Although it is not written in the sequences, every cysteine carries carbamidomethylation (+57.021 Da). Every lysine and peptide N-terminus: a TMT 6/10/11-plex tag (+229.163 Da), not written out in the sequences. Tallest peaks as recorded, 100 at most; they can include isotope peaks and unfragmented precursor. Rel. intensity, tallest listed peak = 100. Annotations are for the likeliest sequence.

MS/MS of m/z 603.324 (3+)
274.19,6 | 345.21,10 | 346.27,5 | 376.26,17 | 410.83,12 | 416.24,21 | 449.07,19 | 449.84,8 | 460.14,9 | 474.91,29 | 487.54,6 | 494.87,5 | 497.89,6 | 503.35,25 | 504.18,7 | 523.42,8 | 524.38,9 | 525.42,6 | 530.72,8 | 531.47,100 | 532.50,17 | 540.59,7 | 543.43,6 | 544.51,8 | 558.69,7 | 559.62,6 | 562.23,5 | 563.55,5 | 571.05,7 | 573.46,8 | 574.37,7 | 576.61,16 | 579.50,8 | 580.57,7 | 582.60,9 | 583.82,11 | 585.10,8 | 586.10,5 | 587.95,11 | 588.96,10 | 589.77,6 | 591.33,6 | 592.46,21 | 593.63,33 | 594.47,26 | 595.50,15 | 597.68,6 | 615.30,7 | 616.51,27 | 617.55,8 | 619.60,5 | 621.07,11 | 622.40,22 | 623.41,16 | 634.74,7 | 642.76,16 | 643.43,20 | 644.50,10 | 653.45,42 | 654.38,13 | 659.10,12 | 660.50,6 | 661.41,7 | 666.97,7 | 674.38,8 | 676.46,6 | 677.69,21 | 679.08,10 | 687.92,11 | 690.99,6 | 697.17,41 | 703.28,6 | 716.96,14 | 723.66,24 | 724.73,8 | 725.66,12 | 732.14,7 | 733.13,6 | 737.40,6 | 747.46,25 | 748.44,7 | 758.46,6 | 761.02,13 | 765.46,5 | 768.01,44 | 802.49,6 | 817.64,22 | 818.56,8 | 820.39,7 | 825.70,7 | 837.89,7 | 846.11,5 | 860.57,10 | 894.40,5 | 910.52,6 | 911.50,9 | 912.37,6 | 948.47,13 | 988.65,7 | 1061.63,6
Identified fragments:
- y2 +VR, 274.19
- y3 +A, 345.21
- y4 +A, 416.24
- y5 +S, 503.35
- y6 +L, 616.51
- y7 +M, 747.46
- y8 +I, 860.57
- y9 +Q, 988.65
- y9^2, 494.87
- b5, 820.39
- b6 +Q, 948.47
- b7 +I, 1061.63
- b7^2, 531.47
- b9^2 +ML, 653.45
- b10^2 +S, 697.17
- b12^2 +AA, 768.01
- b13^2 +V, 817.64
- b4-17, 674.38
- b8-18^2, 587.95
- b10-18^2, 687.92
- b11-18^2, 723.66
- y5 13C, 504.18
- y6 13C, 617.55
- y7 13C, 748.44
Rank 1: SYNPEQIMLSAAVR
Probability correct: 90%
Could also be: none in contention
Calculated monoisotopic mass: 1806.9501 Da | Bond coverage: 9 of 13 | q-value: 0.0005 | From protein: Glycerophosphodiester phosphodiesterase domain-containing protein 5 (GDPD5, Q8WTR4) | Precursor neutral mass: 1806.950 Da

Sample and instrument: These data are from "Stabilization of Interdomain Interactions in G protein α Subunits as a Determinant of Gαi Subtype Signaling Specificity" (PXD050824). Organism: Homo sapiens. Digestion of the proteins employed trypsin. Instrument: Orbitrap Fusion, CID. MS2 resolution: low (0.5 m/z tolerance).